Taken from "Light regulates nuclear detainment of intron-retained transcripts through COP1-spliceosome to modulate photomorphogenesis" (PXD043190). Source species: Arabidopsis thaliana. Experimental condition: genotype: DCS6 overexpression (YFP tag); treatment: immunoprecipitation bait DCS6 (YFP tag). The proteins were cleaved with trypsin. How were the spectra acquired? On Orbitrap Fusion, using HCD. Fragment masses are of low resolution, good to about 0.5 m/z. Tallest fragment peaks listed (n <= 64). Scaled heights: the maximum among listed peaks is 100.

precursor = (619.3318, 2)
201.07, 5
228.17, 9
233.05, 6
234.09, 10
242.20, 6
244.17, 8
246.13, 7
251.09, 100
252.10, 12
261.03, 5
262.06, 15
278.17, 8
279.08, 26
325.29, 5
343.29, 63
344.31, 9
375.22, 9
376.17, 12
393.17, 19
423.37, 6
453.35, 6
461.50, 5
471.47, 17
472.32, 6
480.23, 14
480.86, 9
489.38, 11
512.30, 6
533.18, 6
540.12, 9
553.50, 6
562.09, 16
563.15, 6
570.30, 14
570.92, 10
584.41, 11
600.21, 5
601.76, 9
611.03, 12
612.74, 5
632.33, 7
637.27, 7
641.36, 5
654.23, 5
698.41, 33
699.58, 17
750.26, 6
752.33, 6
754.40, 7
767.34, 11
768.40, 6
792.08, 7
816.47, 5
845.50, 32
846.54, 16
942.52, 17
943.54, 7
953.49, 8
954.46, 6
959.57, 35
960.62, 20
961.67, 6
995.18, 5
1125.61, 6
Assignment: DYNFNLKPVK (prob. 99%)
Modifications: none; Molecular formula: C58H88N14O16; Calculated mass: 1236.6503 Da; Intensity explained: 70%; Cleavages seen: 8 of 9; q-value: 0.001
Peak identities: 228.17 [y2-H2O], 246.13 [y2], 251.09 [a2], 261.03 [b2-H2O], 279.08 [b2], 325.29 [y3-H2O], 343.29 [y3], 375.22 [b3-H2O], 376.17 [b3-NH3], 393.17 [b3], 423.37 [y7++], 453.35 [y4-H2O], 471.47 [y4], 472.32 [y4 isotope], 480.23 [y8++], 512.30 [a4], 540.12 [b4], 562.09 [y9++], 584.41 [y5], 637.27 [b5-NH3], 654.23 [b5], 698.41 [y6], 699.58 [y6 isotope], 750.26 [b6-NH3], 767.34 [b6], 768.40 [b6 isotope], 845.50 [y7], 846.54 [y7 isotope], 942.52 [y8-NH3], 943.54 [y8-NH3 isotope], 959.57 [y8], 960.62 [y8 isotope]